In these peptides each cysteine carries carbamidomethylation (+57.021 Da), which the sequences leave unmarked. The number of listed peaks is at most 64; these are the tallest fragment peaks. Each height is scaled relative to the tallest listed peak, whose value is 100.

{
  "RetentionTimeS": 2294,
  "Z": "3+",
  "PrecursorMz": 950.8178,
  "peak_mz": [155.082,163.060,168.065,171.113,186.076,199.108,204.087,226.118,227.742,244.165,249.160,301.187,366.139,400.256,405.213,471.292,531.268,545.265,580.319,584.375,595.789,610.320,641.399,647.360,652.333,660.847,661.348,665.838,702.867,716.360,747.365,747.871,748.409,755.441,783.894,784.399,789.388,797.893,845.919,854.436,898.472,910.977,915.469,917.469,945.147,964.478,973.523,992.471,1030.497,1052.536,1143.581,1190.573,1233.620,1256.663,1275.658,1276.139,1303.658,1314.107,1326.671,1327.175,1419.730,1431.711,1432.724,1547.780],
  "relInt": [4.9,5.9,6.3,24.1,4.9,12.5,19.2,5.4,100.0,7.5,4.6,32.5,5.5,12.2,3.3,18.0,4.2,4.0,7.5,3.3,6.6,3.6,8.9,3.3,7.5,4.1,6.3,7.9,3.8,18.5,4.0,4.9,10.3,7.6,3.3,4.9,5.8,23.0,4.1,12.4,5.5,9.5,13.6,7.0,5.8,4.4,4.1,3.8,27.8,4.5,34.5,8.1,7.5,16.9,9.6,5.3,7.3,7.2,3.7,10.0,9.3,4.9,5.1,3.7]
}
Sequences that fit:
#1 TPPQRPAPQGCLQYILDCNGIAVGPK [confident]
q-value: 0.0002
Precursor neutral mass: 2849.432 Da
Annotation:
ion	m/z
y11	1143.581
y3	301.187
y10	1030.497
a2	171.113
b14++	797.893
b13++	716.360
y5	471.292
y12	1256.663
y9	915.469
b2	199.108
b15++	854.436
y4	400.256
b7	748.409
y24++ M+1	1327.175
a12	1275.658
b16++	910.977
y13	1419.730
y7	641.399
b11	1190.573
y8	755.441
b5	580.319
y2	244.165
b12++	652.333
b12	1303.658
b11++	595.789
precursor-NH3+++	945.147
int(PQ)	226.118
b13 M+1	1432.724
b13	1431.711
int(GP)	155.082
b9	973.523
b15-NH3++	845.919
y14	1547.780
y24++	1326.671
int(LQY)	405.213
int(PPQRPA)	647.360
y6	584.375

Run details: Digestion: trypsin. Fragmentation method: HCD.